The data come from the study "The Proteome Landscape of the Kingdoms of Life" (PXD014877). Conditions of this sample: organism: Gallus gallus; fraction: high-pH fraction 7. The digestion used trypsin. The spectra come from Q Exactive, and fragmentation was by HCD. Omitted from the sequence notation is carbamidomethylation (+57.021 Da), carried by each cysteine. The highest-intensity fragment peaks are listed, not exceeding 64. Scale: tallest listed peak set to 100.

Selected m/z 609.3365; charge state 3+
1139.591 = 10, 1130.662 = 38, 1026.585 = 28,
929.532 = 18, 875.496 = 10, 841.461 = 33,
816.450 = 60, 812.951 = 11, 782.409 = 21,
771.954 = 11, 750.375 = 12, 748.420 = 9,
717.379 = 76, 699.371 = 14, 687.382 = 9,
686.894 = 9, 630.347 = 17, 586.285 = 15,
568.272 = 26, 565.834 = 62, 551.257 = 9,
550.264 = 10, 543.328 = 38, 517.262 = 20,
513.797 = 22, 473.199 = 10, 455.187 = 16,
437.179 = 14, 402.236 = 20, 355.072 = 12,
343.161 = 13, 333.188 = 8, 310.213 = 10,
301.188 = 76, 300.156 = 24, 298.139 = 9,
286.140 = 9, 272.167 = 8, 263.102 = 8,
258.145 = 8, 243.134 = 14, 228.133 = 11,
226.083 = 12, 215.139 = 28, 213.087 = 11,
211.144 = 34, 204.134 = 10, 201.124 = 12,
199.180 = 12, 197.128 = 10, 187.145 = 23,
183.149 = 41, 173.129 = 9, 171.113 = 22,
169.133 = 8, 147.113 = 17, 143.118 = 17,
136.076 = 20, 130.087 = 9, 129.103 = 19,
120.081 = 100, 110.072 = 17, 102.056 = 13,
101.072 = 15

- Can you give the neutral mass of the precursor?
  The neutral mass is 1824.988 Da, from (m/z − 1.00728) × 3.

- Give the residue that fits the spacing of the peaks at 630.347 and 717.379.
  gap=87.032; residue=serine (S); residue mass=87.032

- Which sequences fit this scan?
  ENQTILTPLVSLDTPGK
Confidence: secure

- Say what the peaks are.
  - y(1), 147.113
- y(2), 204.134
- y(3), 301.188
- y(4), 402.236
- y(5), 517.262
- y(6), 630.347
- y(7), 717.379
- y(8), 816.450
- y(9), 929.532
- y(10), 1026.585
- y(10)++, 513.797
- b(4), 473.199
- b(5), 586.285
- b(6), 699.371
- y(1)-H2O, 129.103
- y(1)-NH3, 130.087
- b(2)-H2O, 226.083
- b(4)-H2O, 455.187
- b(5)-H2O, 568.272
- b(7)-H2O, 782.409
- a(1), 102.056
- internal PLV, 310.213
- immonium Q, 101.072

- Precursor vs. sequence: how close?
  A theoretical m/z of 609.3350 puts the error at +2.4 ppm.

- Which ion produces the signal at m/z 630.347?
  For m/z 630.347, the assignment is y(6): the last 6 residues (LDTPGK), charge 1+.

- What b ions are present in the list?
  b4, b5 and b6.